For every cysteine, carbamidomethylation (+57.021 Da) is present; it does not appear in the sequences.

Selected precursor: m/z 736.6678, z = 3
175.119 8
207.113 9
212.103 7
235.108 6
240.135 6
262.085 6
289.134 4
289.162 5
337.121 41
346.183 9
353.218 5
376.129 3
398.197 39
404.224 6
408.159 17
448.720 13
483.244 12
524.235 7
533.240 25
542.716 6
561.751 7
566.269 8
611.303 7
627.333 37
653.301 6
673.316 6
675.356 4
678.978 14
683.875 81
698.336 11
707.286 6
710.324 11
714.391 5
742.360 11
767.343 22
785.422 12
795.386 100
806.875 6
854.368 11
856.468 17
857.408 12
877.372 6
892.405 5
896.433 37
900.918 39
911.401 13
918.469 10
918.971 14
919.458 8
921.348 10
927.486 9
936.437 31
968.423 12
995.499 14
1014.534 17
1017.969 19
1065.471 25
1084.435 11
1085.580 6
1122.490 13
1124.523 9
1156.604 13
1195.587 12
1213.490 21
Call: (+42.01)-MYASTECKAEVTPSQHGNR - 0.99
Formula: C90H142N28O33S2
Precursor mass error: +3.6 ppm
Explained intensity: 53%
Taxon: Homo sapiens
Residues the ladder does not order: C7-K8
Fragment ions:
795.386 y7+
337.121 b2+
900.918 y16++
398.197 y7++
896.433 y8+
936.437 y17++
1213.490 b10+
1017.969 y18++
408.159 b3+
995.499 y9+
678.978 y18+++
448.720 y8++
857.408 y15++
483.244 y4+
1195.587 y11+
1084.435 b9+
854.368 b15-H2O++
742.360 y13++
698.336 y6+
207.113 YA-CO internal
346.183 y3+
175.119 y1+
611.303 y5+
235.108 YA internal
806.875 y14++
289.162 y2+
892.405 y16-NH3++
289.134 CK internal

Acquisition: Sample organism: Homo sapiens. Sample details: strain: HEK293T; material: cells. Method used for fragmentation: HCD.